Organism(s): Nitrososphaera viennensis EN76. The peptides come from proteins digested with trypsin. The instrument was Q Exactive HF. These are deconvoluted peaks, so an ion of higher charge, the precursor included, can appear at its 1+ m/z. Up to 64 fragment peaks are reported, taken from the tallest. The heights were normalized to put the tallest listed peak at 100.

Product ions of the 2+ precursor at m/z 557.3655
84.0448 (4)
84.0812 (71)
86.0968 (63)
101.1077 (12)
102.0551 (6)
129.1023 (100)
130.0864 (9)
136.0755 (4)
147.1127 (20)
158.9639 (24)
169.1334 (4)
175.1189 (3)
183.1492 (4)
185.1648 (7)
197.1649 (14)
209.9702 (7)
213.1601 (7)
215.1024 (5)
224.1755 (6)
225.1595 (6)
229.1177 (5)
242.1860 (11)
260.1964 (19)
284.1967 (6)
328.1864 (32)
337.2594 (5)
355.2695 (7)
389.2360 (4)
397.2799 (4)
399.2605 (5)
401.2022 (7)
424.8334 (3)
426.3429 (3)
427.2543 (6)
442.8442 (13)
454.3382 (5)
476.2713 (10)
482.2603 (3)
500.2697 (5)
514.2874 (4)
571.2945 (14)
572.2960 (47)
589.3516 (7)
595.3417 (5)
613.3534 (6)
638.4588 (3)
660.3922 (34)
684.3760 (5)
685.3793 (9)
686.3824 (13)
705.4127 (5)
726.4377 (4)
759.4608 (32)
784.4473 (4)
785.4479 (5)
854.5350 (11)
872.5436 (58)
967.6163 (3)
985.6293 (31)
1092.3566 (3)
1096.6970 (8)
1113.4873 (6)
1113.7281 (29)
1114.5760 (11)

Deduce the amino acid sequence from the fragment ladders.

A neutral mass of 1112.716 Da follows from the precursor at m/z 557.3655 with charge 2+.

y series, C-terminal residue first, counted from water plus a proton (19.018):
y1 147.1127: +128.0949 = K
y2 260.1964: +113.0837 = L/I
y3 389.2360: +129.0396 = E
y4 476.2713: +87.0353 = S
y5 589.3516: +113.0803 = L/I
y6 660.3922: +71.0406 = A
y7 759.4608: +99.0686 = V
y8 872.5436: +113.0828 = L/I
y9 985.6293: +113.0857 = L/I
The whole peptide (MH+) lies 128.09 above the last y ion, matching K

b ladder from the N-terminus, baseline proton = 1.007:
b2 242.1860: +241.1787 = a gap (could be K + L/I, in either order)
b3 355.2695: +113.0835 = L/I
b4 454.3382: +99.0687 = V
b6 638.4588: +184.1206 = a gap (could be A + L/I, in either order)
b8 854.5350: +216.0762 = a gap (could be C + L/I, or D + T, or E + S, in either order)
b9 967.6163: +113.0813 = L/I
From the last b ion to the whole peptide (MH+ - H2O): 128.10 = K

The peptide assignment is KLLVAISEIK, for which the calculated mass is 1112.717 Da. The mass differences alone cannot distinguish L from I.

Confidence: 0.99
Fragment matches: imm E-18 = 84.0448 | imm K-17 = 84.0812 | imm L/I = 86.0968 | a1 = 101.1077 | imm E = 102.0551 | y1-18 = 129.1023 | y1-17 = 130.0864 | y1 = 147.1127 | internal LV-28 = 185.1648 | internal LV = 213.1601 | b2-18 = 224.1755 | b2-17 = 225.1595 | b2 = 242.1860 | y2 = 260.1964 | internal LVA = 284.1967 | b3-18 = 337.2594 | b3 = 355.2695 | y3 = 389.2360 | internal LLVA = 397.2799 | internal AISE = 401.2022 | a4 = 426.3429 | b4 = 454.3382 | y4 = 476.2713 | y5 = 589.3516 | b6 = 638.4588 | y6 = 660.3922 | y7 = 759.4608 | b8 = 854.5350 | y8 = 872.5436 | b9 = 967.6163 | y9 = 985.6293 | parent = 1113.7281